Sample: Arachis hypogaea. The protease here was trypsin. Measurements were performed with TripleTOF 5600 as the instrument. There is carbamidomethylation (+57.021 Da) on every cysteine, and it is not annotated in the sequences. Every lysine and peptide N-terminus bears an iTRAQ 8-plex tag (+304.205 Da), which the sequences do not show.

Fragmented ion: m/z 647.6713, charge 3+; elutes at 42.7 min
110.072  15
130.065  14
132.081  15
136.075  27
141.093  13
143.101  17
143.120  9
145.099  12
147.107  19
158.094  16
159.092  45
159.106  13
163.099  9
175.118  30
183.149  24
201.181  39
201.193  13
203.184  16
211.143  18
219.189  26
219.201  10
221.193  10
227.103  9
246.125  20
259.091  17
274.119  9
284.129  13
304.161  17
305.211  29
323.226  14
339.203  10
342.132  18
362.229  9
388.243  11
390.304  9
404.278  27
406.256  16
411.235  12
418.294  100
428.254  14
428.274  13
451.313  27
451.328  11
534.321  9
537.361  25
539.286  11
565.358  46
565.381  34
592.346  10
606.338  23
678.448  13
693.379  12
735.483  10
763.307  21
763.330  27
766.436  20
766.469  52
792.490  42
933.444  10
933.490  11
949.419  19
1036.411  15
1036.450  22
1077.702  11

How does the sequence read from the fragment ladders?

Since the precursor at m/z 647.6713 has charge 3+, its neutral mass is 1939.992 Da.

The y ladder begins at 19.018 (water plus a proton) and is read from the C-terminus:
y1 175.118: +156.100 = R
y2 304.161: +129.043 = E
y? 763.330: +459.169 = residues left unassigned
y? 949.419: +186.089 = W
y? 1036.450: +87.031 = S
The gap from the last y ion to the whole peptide (MH+) is 904.55, which corresponds to residues left unassigned

b series from the N-terminal end, starting value H+ (1.007):
b1 418.294: +417.287 = L/I with the terminal +304.21
b2 565.358: +147.064 = F
b3 678.448: +113.090 = L/I
b4 735.483: +57.035 = G
b5 792.490: +57.007 = G

Across the two ladders, b 792.490 to the complement of y 1036.450: 113.07 = L/I

Sequence with mass gaps: LFLGGLSW[gap 459.169]ER. L stands for leucine or isoleucine, which have the same mass.

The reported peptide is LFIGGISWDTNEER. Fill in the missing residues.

DTNE weighs 459.160, for the gap of 459.169.
Total: 1939.995 Da calculated, 1939.992 Da from the precursor.

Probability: 99%
Ions assigned:
158.09 y1-NH3
159.09 immonium W
175.12 y1
304.16 y2
305.21 cleaved tag
390.30 a1
418.29 b1
537.36 a2
565.36 b2
678.45 b3
735.48 b4
763.33 y6
792.49 b5
949.42 y7
1036.45 y8